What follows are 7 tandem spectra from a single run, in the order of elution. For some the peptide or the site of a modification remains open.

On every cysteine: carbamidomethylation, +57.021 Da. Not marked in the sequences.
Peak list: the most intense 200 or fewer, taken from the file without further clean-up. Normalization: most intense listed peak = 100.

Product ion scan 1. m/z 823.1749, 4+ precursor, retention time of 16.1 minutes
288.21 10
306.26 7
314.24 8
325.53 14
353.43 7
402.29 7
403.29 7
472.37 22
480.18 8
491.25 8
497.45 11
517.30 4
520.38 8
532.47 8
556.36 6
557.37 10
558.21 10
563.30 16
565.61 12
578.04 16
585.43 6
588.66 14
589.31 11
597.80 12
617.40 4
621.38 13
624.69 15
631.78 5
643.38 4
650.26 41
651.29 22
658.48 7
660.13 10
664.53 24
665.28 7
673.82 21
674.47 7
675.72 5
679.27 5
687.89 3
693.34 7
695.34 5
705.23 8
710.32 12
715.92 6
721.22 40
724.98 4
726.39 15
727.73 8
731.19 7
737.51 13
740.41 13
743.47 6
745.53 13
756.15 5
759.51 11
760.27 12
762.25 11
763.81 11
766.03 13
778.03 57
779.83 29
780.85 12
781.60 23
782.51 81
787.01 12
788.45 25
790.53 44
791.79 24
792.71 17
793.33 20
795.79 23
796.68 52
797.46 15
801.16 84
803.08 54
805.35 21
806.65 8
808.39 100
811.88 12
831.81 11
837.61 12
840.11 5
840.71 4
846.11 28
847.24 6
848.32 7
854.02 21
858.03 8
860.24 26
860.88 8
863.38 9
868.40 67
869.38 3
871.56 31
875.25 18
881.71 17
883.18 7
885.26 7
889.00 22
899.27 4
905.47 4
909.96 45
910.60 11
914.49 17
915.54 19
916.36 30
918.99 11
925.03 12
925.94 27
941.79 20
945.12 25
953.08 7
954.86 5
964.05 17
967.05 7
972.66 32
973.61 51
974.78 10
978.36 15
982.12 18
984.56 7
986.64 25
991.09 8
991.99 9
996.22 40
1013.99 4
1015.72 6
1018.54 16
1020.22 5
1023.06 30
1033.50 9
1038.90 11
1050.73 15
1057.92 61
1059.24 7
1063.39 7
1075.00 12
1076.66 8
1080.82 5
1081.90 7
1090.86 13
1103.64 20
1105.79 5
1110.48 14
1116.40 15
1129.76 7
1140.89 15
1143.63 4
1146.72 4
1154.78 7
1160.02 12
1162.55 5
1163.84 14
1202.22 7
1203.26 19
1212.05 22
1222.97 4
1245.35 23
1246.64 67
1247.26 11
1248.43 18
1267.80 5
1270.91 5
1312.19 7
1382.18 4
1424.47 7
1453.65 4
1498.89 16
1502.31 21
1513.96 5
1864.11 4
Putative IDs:
1) KIETLPIPVIAAVN(deam)GFALGGGCELSMSCDIR	70%
2) KIETLPIPVIAAVNGFALGGGCELSMSCDIR via the M+1 peak	15%
Ion assignments, assuming the first: y2 288.21, y4 563.30, y5 650.26, y7 868.40, y8 2+ 491.25, y9 1110.48, y13 2+ 721.22, y14 2+ 778.03, y17 2+ 915.54, y18 2+ 972.66, y20 2+ 1057.92, y24 2+ 1248.43, b4 472.37, b5 585.43, b11 2+ 588.66, b12 1246.64, b15 2+ 759.51, b18 2+ 925.03, b20 2+ 982.12, b22 2+ 1090.86, y5 isotope 651.29, y7 isotope 869.38

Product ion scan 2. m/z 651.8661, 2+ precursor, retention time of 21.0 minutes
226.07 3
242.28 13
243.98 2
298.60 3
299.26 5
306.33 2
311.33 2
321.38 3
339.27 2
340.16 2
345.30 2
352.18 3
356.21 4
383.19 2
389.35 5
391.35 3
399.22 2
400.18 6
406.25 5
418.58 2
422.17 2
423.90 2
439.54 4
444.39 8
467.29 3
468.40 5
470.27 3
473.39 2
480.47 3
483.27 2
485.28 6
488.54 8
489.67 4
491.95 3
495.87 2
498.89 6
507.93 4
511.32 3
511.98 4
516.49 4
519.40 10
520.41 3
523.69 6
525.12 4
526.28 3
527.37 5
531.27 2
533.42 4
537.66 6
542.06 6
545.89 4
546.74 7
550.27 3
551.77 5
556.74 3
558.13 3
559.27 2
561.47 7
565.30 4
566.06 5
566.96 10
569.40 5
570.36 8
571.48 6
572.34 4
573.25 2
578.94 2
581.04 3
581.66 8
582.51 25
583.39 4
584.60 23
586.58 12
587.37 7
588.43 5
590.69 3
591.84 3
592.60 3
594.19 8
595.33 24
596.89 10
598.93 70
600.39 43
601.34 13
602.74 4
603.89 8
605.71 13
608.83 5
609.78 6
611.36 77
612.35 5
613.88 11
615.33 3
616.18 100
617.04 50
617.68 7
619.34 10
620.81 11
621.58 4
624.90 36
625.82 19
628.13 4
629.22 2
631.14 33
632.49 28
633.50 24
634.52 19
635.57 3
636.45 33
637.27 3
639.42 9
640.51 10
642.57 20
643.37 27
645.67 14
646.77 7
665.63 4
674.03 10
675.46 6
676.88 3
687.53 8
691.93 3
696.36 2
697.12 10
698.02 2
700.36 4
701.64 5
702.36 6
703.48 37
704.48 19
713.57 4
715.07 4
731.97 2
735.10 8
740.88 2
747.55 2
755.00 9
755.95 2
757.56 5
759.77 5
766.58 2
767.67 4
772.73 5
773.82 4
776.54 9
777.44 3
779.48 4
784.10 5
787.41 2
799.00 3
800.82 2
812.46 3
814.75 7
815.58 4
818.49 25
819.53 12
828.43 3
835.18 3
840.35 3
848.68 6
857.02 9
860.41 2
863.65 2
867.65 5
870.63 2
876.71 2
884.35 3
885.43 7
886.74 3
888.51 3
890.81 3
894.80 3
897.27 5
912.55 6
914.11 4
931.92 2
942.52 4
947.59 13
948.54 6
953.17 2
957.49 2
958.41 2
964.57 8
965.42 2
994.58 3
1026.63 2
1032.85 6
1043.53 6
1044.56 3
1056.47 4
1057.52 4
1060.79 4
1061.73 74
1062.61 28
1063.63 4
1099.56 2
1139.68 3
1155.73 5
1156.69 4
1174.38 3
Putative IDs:
1) LKNEN(deam)ALTGTLK	98%
Ion assignments: y5 519.40, y6 632.49, y7 703.48, y8 818.49, y9 947.59, y10 1061.73, y11 2+ 595.33, b2 242.28, b3 356.21, b4 485.28, b5 600.39, b9 942.52, b3-NH3 339.27, b4-H2O 467.29, b10-NH3 1026.63, b11-NH3 1139.68, y5 isotope 520.41, b5 isotope 601.34, y7 isotope 704.48, y8 isotope 819.53, y9 isotope 948.54, y10 isotope 1062.61

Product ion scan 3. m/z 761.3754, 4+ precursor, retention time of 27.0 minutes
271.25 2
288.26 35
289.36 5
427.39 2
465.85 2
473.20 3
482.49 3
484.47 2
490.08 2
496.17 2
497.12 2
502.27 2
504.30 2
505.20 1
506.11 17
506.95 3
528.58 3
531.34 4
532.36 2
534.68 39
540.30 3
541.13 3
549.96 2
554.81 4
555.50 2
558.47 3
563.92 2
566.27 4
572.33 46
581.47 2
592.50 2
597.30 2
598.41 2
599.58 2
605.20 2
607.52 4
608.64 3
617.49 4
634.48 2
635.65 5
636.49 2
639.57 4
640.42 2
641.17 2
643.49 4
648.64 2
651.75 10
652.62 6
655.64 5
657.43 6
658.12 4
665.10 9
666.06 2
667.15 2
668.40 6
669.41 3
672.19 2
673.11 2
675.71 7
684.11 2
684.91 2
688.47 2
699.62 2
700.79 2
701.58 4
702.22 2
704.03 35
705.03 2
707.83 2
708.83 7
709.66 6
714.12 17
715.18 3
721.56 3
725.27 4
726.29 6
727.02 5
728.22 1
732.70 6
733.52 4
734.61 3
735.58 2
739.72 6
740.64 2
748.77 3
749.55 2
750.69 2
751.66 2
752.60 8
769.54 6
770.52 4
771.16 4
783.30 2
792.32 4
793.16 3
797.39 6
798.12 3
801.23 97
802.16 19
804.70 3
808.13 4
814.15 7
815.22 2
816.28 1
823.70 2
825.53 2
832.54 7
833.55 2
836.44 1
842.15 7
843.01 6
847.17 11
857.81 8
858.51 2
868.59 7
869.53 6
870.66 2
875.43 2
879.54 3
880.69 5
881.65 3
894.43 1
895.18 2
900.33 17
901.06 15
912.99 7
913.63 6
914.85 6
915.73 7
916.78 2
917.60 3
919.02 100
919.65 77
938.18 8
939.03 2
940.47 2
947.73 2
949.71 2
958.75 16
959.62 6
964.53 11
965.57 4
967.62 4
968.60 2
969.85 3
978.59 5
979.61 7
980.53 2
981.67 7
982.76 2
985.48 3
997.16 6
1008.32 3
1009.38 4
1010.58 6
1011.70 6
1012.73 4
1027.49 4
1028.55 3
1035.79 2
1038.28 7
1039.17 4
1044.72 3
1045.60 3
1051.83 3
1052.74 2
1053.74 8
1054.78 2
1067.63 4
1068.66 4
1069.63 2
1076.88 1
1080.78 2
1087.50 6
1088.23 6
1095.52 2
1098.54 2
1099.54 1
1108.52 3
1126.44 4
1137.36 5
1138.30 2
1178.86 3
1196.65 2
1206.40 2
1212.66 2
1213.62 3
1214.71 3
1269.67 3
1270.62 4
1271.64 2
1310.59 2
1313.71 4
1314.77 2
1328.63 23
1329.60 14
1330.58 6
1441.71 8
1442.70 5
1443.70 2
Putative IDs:
1) DDICVEHASVSDIPSHAQIVVTHQDLR via the M+1 peak	99%
Ion assignments: y2 288.26, y4 531.34, y5 668.40, y6 769.54, y7 868.59, y8 967.62, y13 2+ 752.60, y14 2+ 801.23, y14 3+ 534.68, y15 3+ 572.33, y17 2+ 958.75, y23 3+ 847.17, y24 3+ 900.33, b4 504.30, b8 940.47, b9 1027.49, b11 1213.62, b12 1328.63, b12 2+ 665.10, b13 1441.71, b25 3+ 919.02, y4 isotope 532.36, y5 isotope 669.41, y6 isotope 770.52, y8 isotope 968.60, b9 isotope 1028.55, b12 isotope 1329.60, b13 isotope 1442.70

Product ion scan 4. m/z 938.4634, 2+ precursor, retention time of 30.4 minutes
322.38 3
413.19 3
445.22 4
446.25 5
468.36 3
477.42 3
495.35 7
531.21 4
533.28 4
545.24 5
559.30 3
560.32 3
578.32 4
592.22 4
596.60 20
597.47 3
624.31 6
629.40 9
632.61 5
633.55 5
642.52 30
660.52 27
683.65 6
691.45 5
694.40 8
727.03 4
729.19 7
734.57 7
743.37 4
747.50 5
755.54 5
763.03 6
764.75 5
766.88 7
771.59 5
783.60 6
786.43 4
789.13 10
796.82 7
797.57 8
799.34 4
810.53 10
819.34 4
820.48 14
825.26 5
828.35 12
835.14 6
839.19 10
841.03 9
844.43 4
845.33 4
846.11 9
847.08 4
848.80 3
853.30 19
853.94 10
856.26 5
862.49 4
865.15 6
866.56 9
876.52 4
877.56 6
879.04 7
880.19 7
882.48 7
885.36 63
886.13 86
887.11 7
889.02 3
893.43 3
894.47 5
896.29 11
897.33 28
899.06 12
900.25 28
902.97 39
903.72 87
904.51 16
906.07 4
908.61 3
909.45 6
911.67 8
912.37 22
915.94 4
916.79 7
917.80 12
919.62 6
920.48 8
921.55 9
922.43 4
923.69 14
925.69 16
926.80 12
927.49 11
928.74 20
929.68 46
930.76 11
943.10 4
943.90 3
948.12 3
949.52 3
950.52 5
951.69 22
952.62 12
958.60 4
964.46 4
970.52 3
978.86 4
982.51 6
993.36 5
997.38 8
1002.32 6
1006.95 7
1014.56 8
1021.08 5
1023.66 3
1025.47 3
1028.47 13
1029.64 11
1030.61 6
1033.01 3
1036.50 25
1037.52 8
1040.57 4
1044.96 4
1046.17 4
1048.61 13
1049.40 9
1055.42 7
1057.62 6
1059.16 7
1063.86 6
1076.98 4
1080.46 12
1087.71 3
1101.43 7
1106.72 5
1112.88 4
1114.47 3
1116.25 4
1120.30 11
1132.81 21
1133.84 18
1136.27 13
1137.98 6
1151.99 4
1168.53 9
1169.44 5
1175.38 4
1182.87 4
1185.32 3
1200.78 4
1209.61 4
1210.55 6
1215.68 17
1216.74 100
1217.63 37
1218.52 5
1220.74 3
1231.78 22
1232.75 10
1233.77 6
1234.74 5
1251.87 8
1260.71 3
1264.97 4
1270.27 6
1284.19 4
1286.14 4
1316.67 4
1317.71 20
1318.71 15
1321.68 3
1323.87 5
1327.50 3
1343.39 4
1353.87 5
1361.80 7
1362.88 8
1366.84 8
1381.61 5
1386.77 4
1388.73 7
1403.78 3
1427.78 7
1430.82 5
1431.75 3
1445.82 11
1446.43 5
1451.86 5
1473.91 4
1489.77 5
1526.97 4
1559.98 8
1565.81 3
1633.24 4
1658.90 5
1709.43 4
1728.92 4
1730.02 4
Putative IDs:
1) GILM(ox)GATPAN(deam)ADAMVEVAK	95%
Ion assignments: y4 446.25, y7 747.50, y8 862.49, y10 1048.61, y12 1216.74, y13 1317.71, y14 1388.73, y15 1445.82, b7 660.52, b9 828.35, b11 1014.56, b13 1200.78, b15 1430.82, b17 1658.90, y15-H2O 1427.78, b7-H2O 642.52, b9-H2O 810.53, b10-H2O 925.69, precursor-H2O 2+ 929.68, b10-H2O isotope 926.80, y12 isotope 1217.63, y13 isotope 1318.71, b15 isotope 1431.75

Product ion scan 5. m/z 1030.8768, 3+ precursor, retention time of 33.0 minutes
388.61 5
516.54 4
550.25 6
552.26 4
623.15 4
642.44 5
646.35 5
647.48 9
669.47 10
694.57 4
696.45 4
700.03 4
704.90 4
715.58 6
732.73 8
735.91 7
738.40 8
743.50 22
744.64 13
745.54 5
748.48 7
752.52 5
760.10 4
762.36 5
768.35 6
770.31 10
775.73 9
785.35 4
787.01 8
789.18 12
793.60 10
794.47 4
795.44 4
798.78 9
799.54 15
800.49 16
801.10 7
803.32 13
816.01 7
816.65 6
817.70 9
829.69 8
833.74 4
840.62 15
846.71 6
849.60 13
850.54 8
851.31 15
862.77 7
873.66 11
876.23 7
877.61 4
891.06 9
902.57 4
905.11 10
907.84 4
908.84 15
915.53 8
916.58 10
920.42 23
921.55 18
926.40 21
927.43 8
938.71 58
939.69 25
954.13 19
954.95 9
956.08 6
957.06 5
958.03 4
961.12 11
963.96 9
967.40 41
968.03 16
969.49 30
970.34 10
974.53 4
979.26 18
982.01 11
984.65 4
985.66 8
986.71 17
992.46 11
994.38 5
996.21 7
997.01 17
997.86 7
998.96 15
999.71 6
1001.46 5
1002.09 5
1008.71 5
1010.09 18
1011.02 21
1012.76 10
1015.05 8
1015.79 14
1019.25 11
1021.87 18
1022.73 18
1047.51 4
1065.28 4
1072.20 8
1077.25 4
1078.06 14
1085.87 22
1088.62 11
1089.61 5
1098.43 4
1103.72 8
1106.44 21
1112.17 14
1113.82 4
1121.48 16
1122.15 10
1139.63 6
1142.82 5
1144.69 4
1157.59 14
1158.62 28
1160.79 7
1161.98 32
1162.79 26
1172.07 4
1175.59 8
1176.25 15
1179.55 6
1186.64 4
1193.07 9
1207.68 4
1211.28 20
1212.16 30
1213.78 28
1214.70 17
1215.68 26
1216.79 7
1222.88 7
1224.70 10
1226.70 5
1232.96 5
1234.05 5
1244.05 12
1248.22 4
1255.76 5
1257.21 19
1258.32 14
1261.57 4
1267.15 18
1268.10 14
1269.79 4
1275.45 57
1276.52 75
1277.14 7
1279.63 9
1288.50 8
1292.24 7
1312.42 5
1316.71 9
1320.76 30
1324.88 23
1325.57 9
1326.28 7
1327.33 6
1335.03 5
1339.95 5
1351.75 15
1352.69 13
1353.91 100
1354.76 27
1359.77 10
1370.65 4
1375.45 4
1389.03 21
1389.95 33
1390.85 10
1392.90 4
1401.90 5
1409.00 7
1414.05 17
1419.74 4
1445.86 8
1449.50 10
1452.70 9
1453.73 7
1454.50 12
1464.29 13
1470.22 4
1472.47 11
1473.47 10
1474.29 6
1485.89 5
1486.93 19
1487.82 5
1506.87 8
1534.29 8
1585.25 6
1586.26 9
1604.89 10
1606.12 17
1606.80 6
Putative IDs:
1) ALEAGVQVM(ox)IEGPGHVPLNQ(deam)IATTMQLQK	55%
2) ALEAGVQVM(ox)IEGPGHVPLN(deam)QIATTMQLQK	30%
Ion assignments, assuming the first: y5 647.48, y6 748.48, y7 849.60, y8 920.42, y11 1276.52, y13 1486.93, y14 2+ 793.60, y17 2+ 938.71, y18 2+ 967.40, y20 2+ 1088.62, y21 2+ 1161.98, y23 2+ 1275.45, y24 2+ 1325.57, y25 2+ 1353.91, b7 669.47, b9 915.53, b11 1157.59, b16 1604.89, y7 isotope 850.54

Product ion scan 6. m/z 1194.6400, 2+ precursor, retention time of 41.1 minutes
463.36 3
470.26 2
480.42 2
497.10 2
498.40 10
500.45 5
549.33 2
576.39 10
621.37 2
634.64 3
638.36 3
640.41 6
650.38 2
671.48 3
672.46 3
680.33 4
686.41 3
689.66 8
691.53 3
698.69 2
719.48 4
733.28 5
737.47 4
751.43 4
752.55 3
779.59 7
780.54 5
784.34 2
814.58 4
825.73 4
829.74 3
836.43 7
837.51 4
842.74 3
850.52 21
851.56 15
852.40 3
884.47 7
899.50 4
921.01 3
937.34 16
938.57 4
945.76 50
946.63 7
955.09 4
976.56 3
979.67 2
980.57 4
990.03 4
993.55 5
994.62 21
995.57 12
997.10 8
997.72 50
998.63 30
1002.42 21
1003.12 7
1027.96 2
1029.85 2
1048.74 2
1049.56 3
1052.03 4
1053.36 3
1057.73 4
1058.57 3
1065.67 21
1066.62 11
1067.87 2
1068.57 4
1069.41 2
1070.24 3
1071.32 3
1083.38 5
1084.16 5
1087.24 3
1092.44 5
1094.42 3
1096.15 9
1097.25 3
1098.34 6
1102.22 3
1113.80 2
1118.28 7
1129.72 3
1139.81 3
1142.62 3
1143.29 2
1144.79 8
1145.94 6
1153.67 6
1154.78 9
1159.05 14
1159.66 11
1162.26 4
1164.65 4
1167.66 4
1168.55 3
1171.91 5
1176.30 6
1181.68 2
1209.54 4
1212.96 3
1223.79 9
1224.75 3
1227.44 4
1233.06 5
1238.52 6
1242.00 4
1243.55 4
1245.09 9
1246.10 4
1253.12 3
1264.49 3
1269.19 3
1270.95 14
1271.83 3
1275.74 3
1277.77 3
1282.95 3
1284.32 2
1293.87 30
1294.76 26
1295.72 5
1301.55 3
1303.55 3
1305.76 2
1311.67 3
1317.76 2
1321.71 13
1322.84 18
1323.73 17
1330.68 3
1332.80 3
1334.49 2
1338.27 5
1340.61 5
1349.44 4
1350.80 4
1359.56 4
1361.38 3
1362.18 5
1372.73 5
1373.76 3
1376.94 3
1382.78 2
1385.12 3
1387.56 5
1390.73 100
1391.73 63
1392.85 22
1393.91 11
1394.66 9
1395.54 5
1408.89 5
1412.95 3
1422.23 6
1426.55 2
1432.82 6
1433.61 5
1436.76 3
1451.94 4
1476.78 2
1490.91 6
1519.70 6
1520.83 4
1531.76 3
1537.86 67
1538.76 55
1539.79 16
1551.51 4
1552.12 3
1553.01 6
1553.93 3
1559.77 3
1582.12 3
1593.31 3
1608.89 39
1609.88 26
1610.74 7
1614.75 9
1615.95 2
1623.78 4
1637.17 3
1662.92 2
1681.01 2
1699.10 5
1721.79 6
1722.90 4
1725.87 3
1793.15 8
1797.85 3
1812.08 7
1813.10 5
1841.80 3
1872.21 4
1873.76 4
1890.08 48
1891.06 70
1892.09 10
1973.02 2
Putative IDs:
1) ADVVLPALAFPEVAGTFINTEGR via the M+1 peak	99%
Ion assignments: y5 576.39, y7 836.43, y9 994.62, y10 1065.67, y11 1164.65, y12 1293.87, y13 1390.73, y14 1537.86, y15 1608.89, y18 1890.08, y18 2+ 945.76, y19 2+ 1002.42, y22 2+ 1159.05, b5 498.40, b8 779.59, b9 850.52, b10 997.72, b12 1223.79, b13 1322.84, b14 1393.91, b17 1699.10, b18 1812.08, y6-H2O 671.48, y6-NH3 672.46, y9-H2O 976.56, y12-H2O 1275.74, b5-H2O 480.42, b10-H2O 979.67, b17-H2O 1681.01, y7 isotope 837.51, y9 isotope 995.57, b10 isotope 998.63, y10 isotope 1066.62, b12 isotope 1224.75, y12 isotope 1294.76, b13 isotope 1323.73, y13 isotope 1391.73, y14 isotope 1538.76, y15 isotope 1609.88, b18 isotope 1813.10

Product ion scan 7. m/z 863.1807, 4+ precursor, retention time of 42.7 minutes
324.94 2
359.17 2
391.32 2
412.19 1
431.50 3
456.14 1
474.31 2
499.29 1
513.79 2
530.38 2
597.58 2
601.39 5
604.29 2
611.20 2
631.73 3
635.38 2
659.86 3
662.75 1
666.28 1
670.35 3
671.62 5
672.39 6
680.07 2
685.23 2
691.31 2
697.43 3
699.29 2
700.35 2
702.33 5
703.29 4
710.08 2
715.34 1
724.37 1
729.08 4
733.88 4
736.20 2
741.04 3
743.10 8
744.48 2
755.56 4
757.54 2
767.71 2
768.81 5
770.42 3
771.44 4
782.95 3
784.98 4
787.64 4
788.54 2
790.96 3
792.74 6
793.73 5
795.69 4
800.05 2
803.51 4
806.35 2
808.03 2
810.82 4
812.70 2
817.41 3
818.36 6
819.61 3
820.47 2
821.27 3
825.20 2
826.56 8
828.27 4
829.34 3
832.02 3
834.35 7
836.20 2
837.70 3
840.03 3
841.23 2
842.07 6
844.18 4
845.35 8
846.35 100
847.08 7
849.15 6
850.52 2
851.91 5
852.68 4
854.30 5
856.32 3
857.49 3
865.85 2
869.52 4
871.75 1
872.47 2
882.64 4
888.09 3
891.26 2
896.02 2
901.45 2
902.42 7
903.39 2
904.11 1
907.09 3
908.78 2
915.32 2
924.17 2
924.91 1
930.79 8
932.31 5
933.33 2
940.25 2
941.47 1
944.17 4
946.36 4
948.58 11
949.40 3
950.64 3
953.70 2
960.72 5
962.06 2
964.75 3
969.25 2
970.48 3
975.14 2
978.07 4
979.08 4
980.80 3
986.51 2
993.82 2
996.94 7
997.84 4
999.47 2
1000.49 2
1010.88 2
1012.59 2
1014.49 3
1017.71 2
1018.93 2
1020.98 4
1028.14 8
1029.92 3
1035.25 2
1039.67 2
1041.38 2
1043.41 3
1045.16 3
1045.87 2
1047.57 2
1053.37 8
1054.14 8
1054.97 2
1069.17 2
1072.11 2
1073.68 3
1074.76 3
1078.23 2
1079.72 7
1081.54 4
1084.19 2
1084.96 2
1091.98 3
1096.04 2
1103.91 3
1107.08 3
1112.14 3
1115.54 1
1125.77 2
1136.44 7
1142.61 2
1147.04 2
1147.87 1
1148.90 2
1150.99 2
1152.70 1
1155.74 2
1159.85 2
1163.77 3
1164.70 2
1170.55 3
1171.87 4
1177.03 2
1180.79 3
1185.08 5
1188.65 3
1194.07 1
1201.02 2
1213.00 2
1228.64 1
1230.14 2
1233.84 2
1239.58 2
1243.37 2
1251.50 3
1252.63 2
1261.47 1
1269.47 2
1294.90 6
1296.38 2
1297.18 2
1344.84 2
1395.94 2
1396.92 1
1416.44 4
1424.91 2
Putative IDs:
1) LDNLIAFVDNNNLQIDGAITDVMSPYPIDEK via the M+2 peak	90%
Ion assignments: y5 601.39, y8 948.58, y19 2+ 1053.37, y8 isotope 949.40

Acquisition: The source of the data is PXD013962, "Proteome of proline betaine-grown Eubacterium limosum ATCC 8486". Organism of origin: Eubacterium limosum. The sample: strain: ATCC 8486; material: cells; medium: defined medium with 50 mM proline betaine; treatment: growth substrate proline betaine. The proteins were cleaved with trypsin. Acquired on Orbitrap Fusion. Expect fragment mass errors of up to 0.5 m/z.